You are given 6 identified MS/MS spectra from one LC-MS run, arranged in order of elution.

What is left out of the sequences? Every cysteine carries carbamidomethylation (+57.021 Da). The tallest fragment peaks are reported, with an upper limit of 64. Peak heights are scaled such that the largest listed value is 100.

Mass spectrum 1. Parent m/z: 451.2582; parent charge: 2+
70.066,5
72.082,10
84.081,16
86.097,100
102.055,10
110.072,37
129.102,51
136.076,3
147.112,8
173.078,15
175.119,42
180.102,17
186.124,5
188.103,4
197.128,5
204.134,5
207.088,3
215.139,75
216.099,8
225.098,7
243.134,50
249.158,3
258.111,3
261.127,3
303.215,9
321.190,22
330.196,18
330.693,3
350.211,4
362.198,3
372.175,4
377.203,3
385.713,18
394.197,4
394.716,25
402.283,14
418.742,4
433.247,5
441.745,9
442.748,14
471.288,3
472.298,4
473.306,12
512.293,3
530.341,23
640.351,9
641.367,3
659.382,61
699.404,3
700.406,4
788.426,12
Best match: LEEQVKR, probability 0.99
Molecular formula: C38H68N12O13 | Theoretical neutral mass: 900.5029 Da | Bond coverage: 6 of 6 | Species: Nasonia vitripennis
Interpreted peaks:
70.066,5 (unassigned)
72.082,10 (imm. V)
84.081,16 (imm. K-NH3)
86.097,100 (imm. L/I)
102.055,10 (imm. E)
110.072,37 (unassigned)
129.102,51 (unassigned)
136.076,3 (unassigned)
147.112,8 (unassigned)
173.078,15 (unassigned)
175.119,42 (y1)
180.102,17 (unassigned)
186.124,5 (unassigned)
188.103,4 (unassigned)
197.128,5 (unassigned)
204.134,5 (unassigned)
207.088,3 (unassigned)
215.139,75 (a2)
216.099,8 (unassigned)
225.098,7 (unassigned)
243.134,50 (b2)
249.158,3 (unassigned)
258.111,3 (int(EQ))
261.127,3 (unassigned)
303.215,9 (y2)
321.190,22 (y5-H2O++)
330.196,18 (y5++)
330.693,3 (unassigned)
350.211,4 (unassigned)
362.198,3 (unassigned)
372.175,4 (b3)
377.203,3 (unassigned)
385.713,18 (y6-H2O++)
394.197,4 (unassigned)
394.716,25 (y6++)
402.283,14 (y3)
418.742,4 (unassigned)
433.247,5 (unassigned)
441.745,9 (unassigned)
442.748,14 (p-NH3++)
471.288,3 (unassigned)
472.298,4 (unassigned)
473.306,12 (unassigned)
512.293,3 (unassigned)
530.341,23 (y4)
640.351,9 (unassigned)
641.367,3 (y5-H2O)
659.382,61 (y5)
699.404,3 (unassigned)
700.406,4 (unassigned)
788.426,12 (y6)

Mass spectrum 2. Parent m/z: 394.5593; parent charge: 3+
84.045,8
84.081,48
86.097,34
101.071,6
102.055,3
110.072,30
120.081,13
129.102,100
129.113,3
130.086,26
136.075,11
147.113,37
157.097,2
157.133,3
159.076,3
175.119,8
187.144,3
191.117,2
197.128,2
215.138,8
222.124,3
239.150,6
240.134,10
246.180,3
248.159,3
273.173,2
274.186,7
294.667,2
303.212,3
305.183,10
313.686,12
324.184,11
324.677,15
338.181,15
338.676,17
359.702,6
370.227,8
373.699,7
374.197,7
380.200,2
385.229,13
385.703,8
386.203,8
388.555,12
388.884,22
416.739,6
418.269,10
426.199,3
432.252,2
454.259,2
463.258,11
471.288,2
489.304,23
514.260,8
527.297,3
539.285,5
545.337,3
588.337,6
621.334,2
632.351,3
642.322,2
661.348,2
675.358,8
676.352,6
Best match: QKGELHAIGTK, probability 0.99
Molecular formula: C51H88N16O16 | Theoretical neutral mass: 1180.6564 Da | Bond coverage: 8 of 10
Interpreted peaks:
84.045,8 (imm. E-H2O)
84.081,48 (imm. K-NH3)
86.097,34 (imm. L/I)
101.071,6 (a1)
102.055,3 (imm. E)
110.072,30 (imm. H)
120.081,13 (b2-H2O++)
129.102,100 (y1-H2O)
129.113,3 (unassigned)
130.086,26 (y1-NH3)
136.075,11 (unassigned)
147.113,37 (y1)
157.097,2 (unassigned)
157.133,3 (unassigned)
159.076,3 (int(GT))
175.119,8 (unassigned)
187.144,3 (unassigned)
191.117,2 (unassigned)
197.128,2 (unassigned)
215.138,8 (unassigned)
222.124,3 (unassigned)
239.150,6 (b2-H2O)
240.134,10 (b2-NH3)
246.180,3 (unassigned)
248.159,3 (y2)
273.173,2 (unassigned)
274.186,7 (unassigned)
294.667,2 (unassigned)
303.212,3 (unassigned)
305.183,10 (y3)
313.686,12 (y6++)
324.184,11 (unassigned)
324.677,15 (unassigned)
338.181,15 (b6-H2O++)
338.676,17 (b6-NH3++)
359.702,6 (unassigned)
370.227,8 (y7++)
373.699,7 (b7-H2O++)
374.197,7 (b7-NH3++)
380.200,2 (unassigned)
385.229,13 (unassigned)
385.703,8 (unassigned)
386.203,8 (unassigned)
388.555,12 (p-H2O+++)
388.884,22 (p-NH3+++)
416.739,6 (unassigned)
418.269,10 (y4)
426.199,3 (b4-NH3)
432.252,2 (unassigned)
454.259,2 (y9-H2O++)
463.258,11 (y9++)
471.288,2 (y5-H2O)
489.304,23 (y5)
514.260,8 (unassigned)
527.297,3 (unassigned)
539.285,5 (b5-NH3)
545.337,3 (unassigned)
588.337,6 (unassigned)
621.334,2 (unassigned)
632.351,3 (unassigned)
642.322,2 (unassigned)
661.348,2 (unassigned)
675.358,8 (b6-H2O)
676.352,6 (b6-NH3)

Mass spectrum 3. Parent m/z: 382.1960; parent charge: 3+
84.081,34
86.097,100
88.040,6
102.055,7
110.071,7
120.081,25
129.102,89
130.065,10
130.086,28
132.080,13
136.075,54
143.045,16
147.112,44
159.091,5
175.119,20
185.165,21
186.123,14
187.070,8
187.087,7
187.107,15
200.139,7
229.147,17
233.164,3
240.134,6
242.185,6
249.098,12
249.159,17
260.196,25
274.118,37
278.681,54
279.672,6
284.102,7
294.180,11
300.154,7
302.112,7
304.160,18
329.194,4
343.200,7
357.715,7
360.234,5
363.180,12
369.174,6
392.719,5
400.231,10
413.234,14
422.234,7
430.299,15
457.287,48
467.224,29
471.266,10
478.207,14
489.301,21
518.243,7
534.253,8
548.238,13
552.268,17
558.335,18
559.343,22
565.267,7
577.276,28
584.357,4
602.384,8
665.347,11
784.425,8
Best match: DWEGVTPGRK, probability 0.99
Molecular formula: C50H77N15O16 | Theoretical neutral mass: 1143.5673 Da | Bond coverage: 6 of 9 | Species: Nasonia vitripennis
Interpreted peaks:
84.081,34 (imm. K-NH3)
86.097,100 (unassigned)
88.040,6 (a1)
102.055,7 (imm. E)
110.071,7 (unassigned)
120.081,25 (unassigned)
129.102,89 (y1-H2O)
130.065,10 (unassigned)
130.086,28 (y1-NH3)
132.080,13 (unassigned)
136.075,54 (unassigned)
143.045,16 (unassigned)
147.112,44 (y1)
159.091,5 (imm. W)
175.119,20 (unassigned)
185.165,21 (unassigned)
186.123,14 (unassigned)
187.070,8 (unassigned)
187.087,7 (unassigned)
187.107,15 (unassigned)
200.139,7 (unassigned)
229.147,17 (y4++)
233.164,3 (unassigned)
240.134,6 (unassigned)
242.185,6 (unassigned)
249.098,12 (unassigned)
249.159,17 (unassigned)
260.196,25 (unassigned)
274.118,37 (a2)
278.681,54 (unassigned)
279.672,6 (y5++)
284.102,7 (b2-H2O)
294.180,11 (unassigned)
300.154,7 (unassigned)
302.112,7 (b2)
304.160,18 (unassigned)
329.194,4 (unassigned)
343.200,7 (unassigned)
357.715,7 (y7++)
360.234,5 (y3)
363.180,12 (unassigned)
369.174,6 (unassigned)
392.719,5 (unassigned)
400.231,10 (unassigned)
413.234,14 (y8-H2O++)
422.234,7 (y8++)
430.299,15 (unassigned)
457.287,48 (y4)
467.224,29 (unassigned)
471.266,10 (unassigned)
478.207,14 (unassigned)
489.301,21 (unassigned)
518.243,7 (unassigned)
534.253,8 (unassigned)
548.238,13 (unassigned)
552.268,17 (unassigned)
558.335,18 (y5)
559.343,22 (unassigned)
565.267,7 (unassigned)
577.276,28 (unassigned)
584.357,4 (unassigned)
602.384,8 (unassigned)
665.347,11 (unassigned)
784.425,8 (unassigned)
Looks chimeric with: RKDALEAVLK [z=3] - y2 260.196, b3 400.231, y4 430.299, b4 471.266, y5 559.343, b7 784.425

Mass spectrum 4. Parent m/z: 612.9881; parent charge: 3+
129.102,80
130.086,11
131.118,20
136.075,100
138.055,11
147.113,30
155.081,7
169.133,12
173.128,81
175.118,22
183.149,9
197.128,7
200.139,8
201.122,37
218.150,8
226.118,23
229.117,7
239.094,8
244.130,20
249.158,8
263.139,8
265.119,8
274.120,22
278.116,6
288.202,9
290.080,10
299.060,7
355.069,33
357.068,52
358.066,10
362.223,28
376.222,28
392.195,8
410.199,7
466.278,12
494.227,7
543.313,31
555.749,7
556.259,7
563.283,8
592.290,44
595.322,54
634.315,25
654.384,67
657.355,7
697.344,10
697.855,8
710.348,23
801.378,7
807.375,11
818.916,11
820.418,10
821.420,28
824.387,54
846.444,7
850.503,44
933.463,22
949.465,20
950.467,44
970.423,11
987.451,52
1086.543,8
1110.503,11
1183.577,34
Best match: SLDKPLPVYNDEYRK, probability 0.99
Molecular formula: C83H129N21O26 | Theoretical neutral mass: 1835.9418 Da | Bond coverage: 9 of 14 | Species: Nasonia vitripennis
Interpreted peaks:
129.102,80 (y1-H2O)
130.086,11 (y1-NH3)
131.118,20 (unassigned)
136.075,100 (imm. Y)
138.055,11 (unassigned)
147.113,30 (y1)
155.081,7 (unassigned)
169.133,12 (int(PV-CO))
173.128,81 (a2)
175.118,22 (unassigned)
183.149,9 (unassigned)
197.128,7 (int(PV))
200.139,8 (unassigned)
201.122,37 (b2)
218.150,8 (unassigned)
226.118,23 (unassigned)
229.117,7 (int(LD))
239.094,8 (unassigned)
244.130,20 (int(DK))
249.158,8 (unassigned)
263.139,8 (int(VY))
265.119,8 (unassigned)
274.120,22 (unassigned)
278.116,6 (int(YN))
288.202,9 (unassigned)
290.080,10 (unassigned)
299.060,7 (unassigned)
355.069,33 (unassigned)
357.068,52 (unassigned)
358.066,10 (unassigned)
362.223,28 (unassigned)
376.222,28 (b7++)
392.195,8 (unassigned)
410.199,7 (unassigned)
466.278,12 (y3)
494.227,7 (y7++)
543.313,31 (unassigned)
555.749,7 (unassigned)
556.259,7 (unassigned)
563.283,8 (unassigned)
592.290,44 (y9++)
595.322,54 (y4)
634.315,25 (unassigned)
654.384,67 (b6)
657.355,7 (unassigned)
697.344,10 (unassigned)
697.855,8 (unassigned)
710.348,23 (y5)
801.378,7 (unassigned)
807.375,11 (y6-NH3)
818.916,11 (y13++)
820.418,10 (unassigned)
821.420,28 (unassigned)
824.387,54 (y6)
846.444,7 (unassigned)
850.503,44 (b8)
933.463,22 (unassigned)
949.465,20 (unassigned)
950.467,44 (unassigned)
970.423,11 (y7-NH3)
987.451,52 (y7)
1086.543,8 (unassigned)
1110.503,11 (unassigned)
1183.577,34 (y9)

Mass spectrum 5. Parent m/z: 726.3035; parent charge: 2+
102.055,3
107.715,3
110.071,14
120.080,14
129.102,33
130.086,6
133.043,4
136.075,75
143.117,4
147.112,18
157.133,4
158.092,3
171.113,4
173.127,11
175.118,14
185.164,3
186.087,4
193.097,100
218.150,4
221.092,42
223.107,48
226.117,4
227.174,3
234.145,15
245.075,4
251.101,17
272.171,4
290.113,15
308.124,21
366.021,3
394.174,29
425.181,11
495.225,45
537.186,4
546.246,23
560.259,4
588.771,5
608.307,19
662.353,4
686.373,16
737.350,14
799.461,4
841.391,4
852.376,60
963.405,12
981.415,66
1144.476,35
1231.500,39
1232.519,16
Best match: GYSYEDEITCSK, probability 0.99
Molecular formula: C61H90N14O25S | Theoretical neutral mass: 1450.5922 Da | Bond coverage: 10 of 11 | Species: Nasonia vitripennis
Interpreted peaks:
102.055,3 (imm. E)
107.715,3 (unassigned)
110.071,14 (unassigned)
120.080,14 (unassigned)
129.102,33 (y1-H2O)
130.086,6 (y1-NH3)
133.043,4 (imm. C(cam))
136.075,75 (imm. Y)
143.117,4 (unassigned)
147.112,18 (y1)
157.133,4 (unassigned)
158.092,3 (unassigned)
171.113,4 (unassigned)
173.127,11 (unassigned)
175.118,14 (unassigned)
185.164,3 (unassigned)
186.087,4 (unassigned)
193.097,100 (a2)
218.150,4 (unassigned)
221.092,42 (b2)
223.107,48 (int(YS-CO))
226.117,4 (unassigned)
227.174,3 (unassigned)
234.145,15 (y2)
245.075,4 (int(ED))
251.101,17 (int(YS))
272.171,4 (unassigned)
290.113,15 (b3-H2O)
308.124,21 (b3)
366.021,3 (unassigned)
394.174,29 (y3)
425.181,11 (unassigned)
495.225,45 (y4)
537.186,4 (int(YEDE))
546.246,23 (unassigned)
560.259,4 (unassigned)
588.771,5 (unassigned)
608.307,19 (y5)
662.353,4 (unassigned)
686.373,16 (unassigned)
737.350,14 (y6)
799.461,4 (unassigned)
841.391,4 (unassigned)
852.376,60 (y7)
963.405,12 (y8-H2O)
981.415,66 (y8)
1144.476,35 (y9)
1231.500,39 (y10)
1232.519,16 (unassigned)

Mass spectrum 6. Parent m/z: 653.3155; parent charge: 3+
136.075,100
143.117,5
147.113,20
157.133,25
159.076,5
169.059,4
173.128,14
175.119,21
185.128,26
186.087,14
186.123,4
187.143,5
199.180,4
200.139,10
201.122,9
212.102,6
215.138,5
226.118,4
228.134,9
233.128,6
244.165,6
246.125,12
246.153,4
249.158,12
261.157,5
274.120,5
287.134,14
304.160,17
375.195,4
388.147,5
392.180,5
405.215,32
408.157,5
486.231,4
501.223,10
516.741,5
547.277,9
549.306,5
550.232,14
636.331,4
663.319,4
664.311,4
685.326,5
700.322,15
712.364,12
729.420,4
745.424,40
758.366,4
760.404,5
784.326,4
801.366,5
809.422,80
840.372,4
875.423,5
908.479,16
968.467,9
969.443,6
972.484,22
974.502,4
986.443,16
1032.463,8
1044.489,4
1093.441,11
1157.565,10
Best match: LAGGSDAQTGQYPYM(+15.99)AAIK, probability 0.99
Molecular formula: C85H132N22O29S | Theoretical neutral mass: 1956.9251 Da | Bond coverage: 9 of 18 | Species: Nasonia vitripennis
Interpreted peaks:
136.075,100 (imm. Y)
143.117,5 (unassigned)
147.113,20 (y1)
157.133,25 (a2)
159.076,5 (int(TG))
169.059,4 (unassigned)
173.128,14 (unassigned)
175.119,21 (unassigned)
185.128,26 (b2)
186.087,14 (int(GQ))
186.123,4 (unassigned)
187.143,5 (unassigned)
199.180,4 (unassigned)
200.139,10 (unassigned)
201.122,9 (unassigned)
212.102,6 (unassigned)
215.138,5 (unassigned)
226.118,4 (unassigned)
228.134,9 (unassigned)
233.128,6 (unassigned)
244.165,6 (unassigned)
246.125,12 (unassigned)
246.153,4 (unassigned)
249.158,12 (unassigned)
261.157,5 (unassigned)
274.120,5 (unassigned)
287.134,14 (int(QTG))
304.160,17 (unassigned)
375.195,4 (unassigned)
388.147,5 (unassigned)
392.180,5 (unassigned)
405.215,32 (y7++)
408.157,5 (int(PYM(+15.99)))
486.231,4 (unassigned)
501.223,10 (b6)
516.741,5 (unassigned)
547.277,9 (unassigned)
549.306,5 (y5)
550.232,14 (int(PYM(+15.99)AA))
636.331,4 (unassigned)
663.319,4 (int(PYM(+15.99)AAI))
664.311,4 (unassigned)
685.326,5 (y12-NH3++)
700.322,15 (b8)
712.364,12 (y6)
729.420,4 (unassigned)
745.424,40 (y7-CH4SO)
758.366,4 (unassigned)
760.404,5 (unassigned)
784.326,4 (unassigned)
801.366,5 (b9)
809.422,80 (y7)
840.372,4 (b10-H2O)
875.423,5 (unassigned)
908.479,16 (y8-CH4SO)
968.467,9 (unassigned)
969.443,6 (unassigned)
972.484,22 (y8)
974.502,4 (unassigned)
986.443,16 (b11)
1032.463,8 (unassigned)
1044.489,4 (unassigned)
1093.441,11 (unassigned)
1157.565,10 (y10)

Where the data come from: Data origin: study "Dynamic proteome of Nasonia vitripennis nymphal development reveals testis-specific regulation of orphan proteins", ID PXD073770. Biological source: Nasonia vitripennis. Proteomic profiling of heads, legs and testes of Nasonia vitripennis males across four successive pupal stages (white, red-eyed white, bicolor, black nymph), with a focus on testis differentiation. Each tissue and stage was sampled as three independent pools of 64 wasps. Peptides were produced with trypsin as the protease. Spectra from Q Exactive HF.